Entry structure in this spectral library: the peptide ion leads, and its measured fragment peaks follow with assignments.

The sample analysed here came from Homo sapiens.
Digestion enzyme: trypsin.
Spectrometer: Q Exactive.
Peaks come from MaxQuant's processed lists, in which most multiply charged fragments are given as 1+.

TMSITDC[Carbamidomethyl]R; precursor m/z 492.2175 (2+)
  201.12 22 = SI internal
  203.06 11
  205.10 431 = a2
  233.10 133 = b2
  247.64 12
  276.06 11 = DC[Carbamidomethyl] internal
  302.12 103 = b3-H2O
  312.05 25
  318.09 10
  318.12 131 = y2-NH3
  320.13 53 = b3
  335.15 1000 = y2
  433.15 36 = y3-NH3
  450.18 52 = y3
  495.23 13
  534.20 75 = y4-NH3
  551.22 295 = y4
  664.31 91 = y5
  734.31 19 = y6-NH3
  751.34 875 = y6
Conf.: 99%

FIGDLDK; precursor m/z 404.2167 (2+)
  201.12 18 = DL-CO internal
  209.09 35
  226.12 125
  229.12 138 = DL internal
  233.16 628 = a2
  240.13 25
  244.13 151 = y2-H2O
  245.11 86 = y2-NH3
  258.14 55
  261.16 33 = b2
  262.14 1000 = y2
  268.13 44
  286.14 362 = IGD internal
  322.19 13
  353.22 64
  364.89 12
  371.23 57
  375.22 63 = y3
  383.15 23
  396.91 11
  401.17 77 = GDLD internal
  432.25 406
  529.26 58 = y5-H2O
  547.27 634 = y5
  660.36 279 = y6
Conf.: 95%

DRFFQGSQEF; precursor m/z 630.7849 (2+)
  213.09 164
  216.10 141 = SQ internal
  231.11 362
  241.08 224
  255.11 797 = b2-NH3
  258.11 180 = QE internal
  272.13 361 = b2
  277.12 831 = y2-H2O
  387.18 187
  391.21 113 = a3
  402.18 418 = b3-NH3
  405.18 293
  415.18 224
  419.20 344 = b3
  423.20 284 = FFQ internal
  433.19 376
  451.20 200
  461.18 129
  479.19 858
  497.20 295
  522.23 129
  538.28 503 = a4
  566.27 682 = b4
  583.30 302
  666.34 573 = a5
  694.33 889 = b5
  723.36 332 = a6
  734.33 132 = b6-NH3
  751.35 708 = b6
  803.36 97
  810.39 697 = a7
  820.37 656 = b7-H2O
  838.38 469 = b7
  841.42 276
  855.41 410
  938.45 1000 = a8
  966.45 442 = b8
  1045.51 707
  1067.49 723 = a9
  1095.50 137 = b9
Conf.: 99%